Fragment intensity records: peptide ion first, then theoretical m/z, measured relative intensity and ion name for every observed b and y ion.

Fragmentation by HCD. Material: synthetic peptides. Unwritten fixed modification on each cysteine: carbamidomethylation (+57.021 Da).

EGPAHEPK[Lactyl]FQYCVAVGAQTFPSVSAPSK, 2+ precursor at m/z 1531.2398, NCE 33
```text
picco 234.145: 15 = y2
picco 331.198: 95 = y3
picco 402.235: 33 = y4
picco 489.267: 28 = y5
picco 492.220: 27 = b5
picco 621.263: 64 = b6
picco 772.420: 100 = y8
picco 773.417: 31 = y16(2+)
picco 919.488: 16 = y9
picco 1065.500: 18 = b9
picco 1446.759: 24 = y15
```

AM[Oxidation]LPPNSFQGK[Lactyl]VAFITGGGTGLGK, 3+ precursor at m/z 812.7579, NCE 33
```text
picco 147.113: 32 = y1
picco 204.134: 22 = y2
picco 219.080: 68 = b2
picco 317.218: 7 = y3
picco 332.164: 33 = b3
picco 374.240: 16 = y4
picco 429.217: 7 = b4
picco 475.287: 8 = y5
picco 526.269: 8 = b5
picco 532.309: 20 = y6
picco 589.330: 18 = y7
picco 589.332: 18 = y13(2+)
picco 630.308: 13 = b11(2+)
picco 640.312: 8 = b6
picco 646.352: 68 = y8
picco 715.361: 5 = b13(2+)
picco 727.344: 16 = b7
picco 747.400: 100 = y9
picco 860.484: 43 = y10
picco 874.413: 9 = b8
picco 1002.471: 13 = b9
picco 1007.552: 47 = y11
picco 1053.055: 17 = y21(2+)
picco 1059.493: 13 = b10
picco 1078.589: 47 = y12
picco 1177.658: 17 = y13
picco 1259.609: 20 = b11
picco 1429.714: 7 = b13
picco 1434.795: 11 = y15
```

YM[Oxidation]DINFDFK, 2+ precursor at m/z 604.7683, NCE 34
```text
picco 147.113: 42 = y1
picco 294.181: 100 = y2
picco 311.106: 26 = b2
picco 409.208: 27 = y3
picco 426.133: 33 = b3
picco 523.237: 4 = y8(2+)
picco 539.217: 6 = b4
picco 556.277: 39 = y4
picco 670.320: 48 = y5
picco 783.404: 36 = y6
picco 898.430: 91 = y7
picco 1045.466: 19 = y8
```

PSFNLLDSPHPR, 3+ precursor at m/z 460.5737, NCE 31
```text
picco 175.119: 31 = y1
picco 185.092: 45 = b2
picco 205.119: 43 = y3(2+)
picco 253.645: 41 = y4(2+)
picco 272.172: 79 = y2
picco 297.161: 31 = y5(2+)
picco 332.160: 15 = b3
picco 354.675: 3 = y6(2+)
picco 409.231: 23 = y3
picco 411.217: 16 = y7(2+)
picco 446.203: 53 = b4
picco 506.283: 78 = y4
picco 524.780: 21 = y9(2+)
picco 554.775: 1 = b10(2+)
picco 559.287: 82 = b5
picco 593.315: 70 = y5
picco 598.315: 6 = y10(2+)
picco 603.301: 3 = b11(2+)
picco 641.831: 6 = y11(2+)
picco 672.372: 3 = b6
picco 708.342: 100 = y6
picco 787.398: 16 = b7
picco 821.426: 44 = y7
picco 874.430: 3 = b8
picco 934.510: 13 = y8
picco 971.483: 1 = b9
picco 1048.553: 12 = y9
```

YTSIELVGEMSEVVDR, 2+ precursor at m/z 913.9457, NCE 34
```text
picco 175.119: 39 = y1
picco 265.118: 12 = b2
picco 290.146: 5 = y2
picco 352.150: 5 = b3
picco 389.214: 7 = y3
picco 488.283: 12 = y4
picco 594.277: 6 = b5
picco 617.325: 3 = y5
picco 704.357: 10 = y6
picco 835.398: 19 = y7
picco 964.440: 13 = y8
picco 1021.462: 100 = y9
picco 1120.530: 53 = y10
picco 1233.614: 29 = y11
picco 1362.657: 28 = y12
picco 1475.741: 5 = y13
picco 1562.773: 6 = y14
```

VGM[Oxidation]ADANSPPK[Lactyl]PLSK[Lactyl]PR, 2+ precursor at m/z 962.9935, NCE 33
```text
picco 157.097: 3 = b2
picco 175.119: 23 = y1
picco 272.172: 32 = y2
picco 304.133: 12 = b3
picco 375.170: 6 = b4
picco 472.288: 5 = y3
picco 490.197: 7 = b5
picco 559.320: 15 = y4
picco 561.234: 4 = b6
picco 582.343: 20 = y9(2+)
picco 762.309: 9 = b8
picco 769.457: 80 = y6
picco 811.431: 5 = y14(2+)
picco 969.573: 5 = y7
picco 1066.625: 23 = y8
picco 1163.678: 100 = y9
picco 1250.710: 29 = y10
picco 1364.753: 19 = y11
picco 1435.790: 7 = y12
picco 1550.817: 5 = y13
```

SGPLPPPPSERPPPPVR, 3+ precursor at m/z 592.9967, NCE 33
```text
picco 145.061: 1 = b2
picco 175.119: 5 = y1
picco 242.114: 26 = b3
picco 283.176: 1 = y5(2+)
picco 331.703: 1 = y6(2+)
picco 355.198: 3 = b4
picco 371.240: 1 = y3
picco 409.753: 1 = y7(2+)
picco 452.250: 1 = b5
picco 468.293: 1 = y4
picco 474.275: 1 = y8(2+)
picco 517.791: 1 = y9(2+)
picco 558.296: 1 = b11(2+)
picco 566.317: 4 = y10(2+)
picco 606.822: 3 = b12(2+)
picco 614.844: 19 = y11(2+)
picco 646.356: 1 = b7
picco 655.349: 3 = b13(2+)
picco 662.398: 5 = y6
picco 663.370: 29 = y12(2+)
picco 703.875: 5 = b14(2+)
picco 711.896: 100 = y13(2+)
picco 768.438: 4 = y14(2+)
picco 816.965: 1 = y15(2+)
picco 818.500: 1 = y7
picco 1115.584: 1 = b11
picco 1131.627: 1 = y10
picco 1212.637: 1 = b12
picco 1228.680: 2 = y11
picco 1309.690: 1 = b13
picco 1325.732: 1 = y12
```